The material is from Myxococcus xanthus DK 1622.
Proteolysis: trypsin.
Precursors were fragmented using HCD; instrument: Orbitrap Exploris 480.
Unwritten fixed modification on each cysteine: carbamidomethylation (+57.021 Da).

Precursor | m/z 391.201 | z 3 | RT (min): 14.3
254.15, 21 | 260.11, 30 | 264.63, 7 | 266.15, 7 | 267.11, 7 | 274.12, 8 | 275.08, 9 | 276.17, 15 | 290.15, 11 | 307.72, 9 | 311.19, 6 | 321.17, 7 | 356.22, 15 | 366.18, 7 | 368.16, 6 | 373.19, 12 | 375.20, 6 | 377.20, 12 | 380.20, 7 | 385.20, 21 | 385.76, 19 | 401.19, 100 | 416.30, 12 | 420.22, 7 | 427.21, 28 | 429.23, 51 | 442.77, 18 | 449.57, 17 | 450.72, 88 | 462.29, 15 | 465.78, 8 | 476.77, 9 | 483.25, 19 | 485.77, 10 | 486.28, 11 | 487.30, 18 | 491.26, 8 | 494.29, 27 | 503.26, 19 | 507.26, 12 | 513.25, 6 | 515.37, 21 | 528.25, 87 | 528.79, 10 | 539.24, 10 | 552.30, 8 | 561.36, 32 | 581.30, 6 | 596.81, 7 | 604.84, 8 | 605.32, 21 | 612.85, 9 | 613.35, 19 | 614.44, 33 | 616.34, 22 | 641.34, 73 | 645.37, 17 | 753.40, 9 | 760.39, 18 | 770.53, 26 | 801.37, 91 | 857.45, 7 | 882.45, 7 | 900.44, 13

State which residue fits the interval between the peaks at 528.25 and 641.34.
The two peaks differ by 113.09; this matches leucine or isoleucine (L/I), residue mass 113.08.

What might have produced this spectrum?
GTIVCITHDR, probability 99%

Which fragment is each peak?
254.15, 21 b3-H2O | 260.11, 30 int. VC | 264.63, 7 y4++ | 266.15, 7 ? | 267.11, 7 ? | 274.12, 8 int. CI | 275.08, 9 ? | 276.17, 15 ? | 290.15, 11 y2 | 307.72, 9 ? | 311.19, 6 ? | 321.17, 7 y5++ | 356.22, 15 ? | 366.18, 7 ? | 368.16, 6 ? | 373.19, 12 int. IVC | 375.20, 6 ? | 377.20, 12 ? | 380.20, 7 ? | 385.20, 21 precursor-H2O+++ | 385.76, 19 ? | 401.19, 100 y6++ | 416.30, 12 ? | 420.22, 7 ? | 427.21, 28 y3 | 429.23, 51 ? | 442.77, 18 ? | 449.57, 17 ? | 450.72, 88 y7++ | 462.29, 15 ? | 465.78, 8 ? | 476.77, 9 ? | 483.25, 19 ? | 485.77, 10 ? | 486.28, 11 int. IVCI | 487.30, 18 ? | 491.26, 8 ? | 494.29, 27 ? | 503.26, 19 ? | 507.26, 12 y8++ | 513.25, 6 b5-H2O | 515.37, 21 ? | 528.25, 87 y4 | 528.79, 10 ? | 539.24, 10 ? | 552.30, 8 ? | 561.36, 32 ? | 581.30, 6 ? | 596.81, 7 ? | 604.84, 8 ? | 605.32, 21 ? | 612.85, 9 ? | 613.35, 19 ? | 614.44, 33 ? | 616.34, 22 ? | 641.34, 73 y5 | 645.37, 17 ? | 753.40, 9 ? | 760.39, 18 ? | 770.53, 26 ? | 801.37, 91 y6 | 857.45, 7 ? | 882.45, 7 b8 | 900.44, 13 y7
Further peaks fit a co-eluting peptide: LTHEVVEHLQEAR/4 at m/z 390.96, with 375.20 y3, 503.26 y4, 616.34 y5, 753.40 y6